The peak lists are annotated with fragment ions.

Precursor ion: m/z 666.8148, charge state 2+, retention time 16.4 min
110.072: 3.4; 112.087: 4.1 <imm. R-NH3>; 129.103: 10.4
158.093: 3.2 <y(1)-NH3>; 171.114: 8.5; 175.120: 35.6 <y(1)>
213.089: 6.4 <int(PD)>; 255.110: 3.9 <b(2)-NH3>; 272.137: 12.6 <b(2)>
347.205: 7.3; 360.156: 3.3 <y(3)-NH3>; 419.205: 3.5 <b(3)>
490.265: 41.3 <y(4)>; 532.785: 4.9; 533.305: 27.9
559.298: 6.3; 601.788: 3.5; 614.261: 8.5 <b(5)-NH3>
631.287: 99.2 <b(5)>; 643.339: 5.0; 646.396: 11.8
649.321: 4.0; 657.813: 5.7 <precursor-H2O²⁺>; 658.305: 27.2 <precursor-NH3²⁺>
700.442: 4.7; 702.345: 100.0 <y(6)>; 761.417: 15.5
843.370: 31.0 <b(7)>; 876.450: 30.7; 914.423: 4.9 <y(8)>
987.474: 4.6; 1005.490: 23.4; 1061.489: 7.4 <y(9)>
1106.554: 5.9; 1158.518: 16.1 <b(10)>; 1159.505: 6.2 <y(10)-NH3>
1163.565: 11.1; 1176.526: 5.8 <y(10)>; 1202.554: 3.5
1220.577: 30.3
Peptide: RDFPDPDISDR, very high
Mods: none | Formula: C56H85N17O21 | Intensity explained: 66% | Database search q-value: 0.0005 | Protein match: Uncharacterized protein (DEACI_0527, A0A8S0Y244) | Protein positions: 46-56 | Specificity: one end was not made by the enzyme | Order not shown by the fragments: P4-D5, P6-D7, I8-D10

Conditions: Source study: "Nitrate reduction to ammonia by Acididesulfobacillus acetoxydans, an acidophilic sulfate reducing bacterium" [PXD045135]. Organism: Acididesulfobacillus acetoxydans. Cells sonicated, proteins reduced, alkylated, captured by protein aggregation capture, trypsin digested, C8 cleanup; nanoLC EASY-nLC1000 C18 50 min gradient, Orbitrap Exploris 480 DDA, MaxQuant LFQ. Sample conditions: strain: DSM 29876; material: cells; medium: anoxic basal medium with glycerol and yeast extract; time: mid-exponential phase; treatment: sulfate as electron acceptor (20 mM sulfate). The protease here was trypsin. Instrument: Orbitrap Exploris 480; fragmentation: HCD.